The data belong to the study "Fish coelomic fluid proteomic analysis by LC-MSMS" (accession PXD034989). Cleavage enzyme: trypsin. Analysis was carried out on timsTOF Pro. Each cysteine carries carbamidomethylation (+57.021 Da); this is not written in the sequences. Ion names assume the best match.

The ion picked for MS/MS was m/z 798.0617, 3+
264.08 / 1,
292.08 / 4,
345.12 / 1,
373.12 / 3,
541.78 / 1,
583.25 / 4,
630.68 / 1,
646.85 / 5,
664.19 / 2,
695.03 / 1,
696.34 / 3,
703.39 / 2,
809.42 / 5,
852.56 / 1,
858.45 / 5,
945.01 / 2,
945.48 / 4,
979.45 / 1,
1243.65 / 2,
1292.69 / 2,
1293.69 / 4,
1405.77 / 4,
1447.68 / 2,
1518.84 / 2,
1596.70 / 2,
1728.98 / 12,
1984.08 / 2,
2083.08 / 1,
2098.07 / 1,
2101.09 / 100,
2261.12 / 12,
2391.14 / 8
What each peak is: {"y(8)": 858.45, "y(9)": 945.48, "y(10)^2+": 541.78, "y(12)": 1292.69, "y(12)^2+": 646.85, "y(13)": 1405.77, "y(13)^2+": 703.39, "y(14)": 1518.84, "y(16)": 1728.98, "y(17)^2+": 945.01, "y(19)": 2101.09, "y(20)": 2261.12, "b(2)": 292.08, "b(5)": 664.19, "b(12)": 1447.68, "y(19)-18": 2083.08, "a(2)": 264.08, "int CPD": 373.12, "int PDCPI": 583.25, "int PDCPIL": 696.34}
Possible sequences:
* MCPDCPILLPLHSPEGLESVK (99%)
PTMs: only the fixed ones
Molecular formula: C104H170N26O32S3
Calculated monoisotopic mass: 2391.1637 Da
Matched intensity: 85%
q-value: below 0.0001
Precursor neutral mass: 2391.163 Da
Residues whose order the peaks leave open: P3-D4, P6-I7, P10-L11, P14-K21